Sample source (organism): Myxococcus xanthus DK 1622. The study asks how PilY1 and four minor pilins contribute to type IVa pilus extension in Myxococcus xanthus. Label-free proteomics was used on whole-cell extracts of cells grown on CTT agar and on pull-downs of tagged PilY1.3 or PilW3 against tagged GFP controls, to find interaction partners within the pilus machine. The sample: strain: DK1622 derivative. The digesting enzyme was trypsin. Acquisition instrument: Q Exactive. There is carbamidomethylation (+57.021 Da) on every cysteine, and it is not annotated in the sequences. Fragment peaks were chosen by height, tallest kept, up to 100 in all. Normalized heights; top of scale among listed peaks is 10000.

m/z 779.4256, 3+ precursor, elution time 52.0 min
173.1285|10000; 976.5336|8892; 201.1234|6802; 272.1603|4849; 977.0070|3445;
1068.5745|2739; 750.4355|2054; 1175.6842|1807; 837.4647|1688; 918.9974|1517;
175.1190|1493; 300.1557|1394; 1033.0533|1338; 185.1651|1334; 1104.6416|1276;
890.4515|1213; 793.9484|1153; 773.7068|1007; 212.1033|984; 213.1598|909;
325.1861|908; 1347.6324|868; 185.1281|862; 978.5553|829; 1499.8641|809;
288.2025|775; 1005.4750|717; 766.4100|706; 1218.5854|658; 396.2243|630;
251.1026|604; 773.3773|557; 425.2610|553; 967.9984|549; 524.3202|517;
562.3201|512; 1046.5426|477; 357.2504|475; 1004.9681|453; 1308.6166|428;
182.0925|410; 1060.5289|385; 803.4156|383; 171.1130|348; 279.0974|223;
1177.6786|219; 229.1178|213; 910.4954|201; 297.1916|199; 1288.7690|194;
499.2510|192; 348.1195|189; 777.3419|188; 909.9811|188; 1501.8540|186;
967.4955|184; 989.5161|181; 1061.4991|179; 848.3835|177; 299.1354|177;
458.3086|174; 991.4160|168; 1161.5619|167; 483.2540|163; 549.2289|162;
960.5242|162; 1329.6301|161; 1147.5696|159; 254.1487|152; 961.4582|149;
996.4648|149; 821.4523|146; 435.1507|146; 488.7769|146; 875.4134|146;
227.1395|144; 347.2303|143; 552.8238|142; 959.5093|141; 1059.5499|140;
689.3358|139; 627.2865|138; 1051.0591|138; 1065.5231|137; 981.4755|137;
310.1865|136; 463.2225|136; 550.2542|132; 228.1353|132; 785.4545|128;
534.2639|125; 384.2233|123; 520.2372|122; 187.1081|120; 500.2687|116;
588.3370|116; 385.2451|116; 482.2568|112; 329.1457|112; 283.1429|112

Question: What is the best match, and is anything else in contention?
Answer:
1. TVAIDYSSPNIAKPIGFHHIR (confidence 99%)

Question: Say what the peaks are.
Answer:
a2 173.1285
b2 201.1234
b3 272.1603
y19 2+ 1068.5745
y13 2+ 750.4355
y10 1175.6842
y15 2+ 837.4647
y16 2+ 918.9974
y1 175.1190
int(AID) 300.1557
y18 2+ 1033.0533
y9 1104.6416
y14 2+ 793.9484
int(PN) 212.1033
int(PNI) 325.1861
int(AI) 185.1281
y13 1499.8641
y2 288.2025
y6 766.4100
int(PNIA) 396.2243
int(YS) 251.1026
y3 425.2610
y17-NH3 2+ 967.9984
int(PNIAK) 524.3202
y4 562.3201
a4 357.2504
int(VA) 171.1130
int(DY) 279.0974
int(ID) 229.1178
int(AKP) 297.1916
y11 1288.7690
y17-H2O 2+ 967.4955
int(SPN) 299.1354
b3-H2O 254.1487
y8 2+ 488.7769
y9 2+ 552.8238
int(NI) 228.1353
b5 500.2687
y10 2+ 588.3370
b4 385.2451
b5-H2O 482.2568

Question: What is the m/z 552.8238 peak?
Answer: You are looking at y9 2+ at m/z 552.8238, which corresponds to the last 9 residues (KPIGFHHIR), charge 2+.

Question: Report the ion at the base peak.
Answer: The m/z 173.1285 peak is a2, meaning the first 2 residues (TV), charge 1+, minus CO.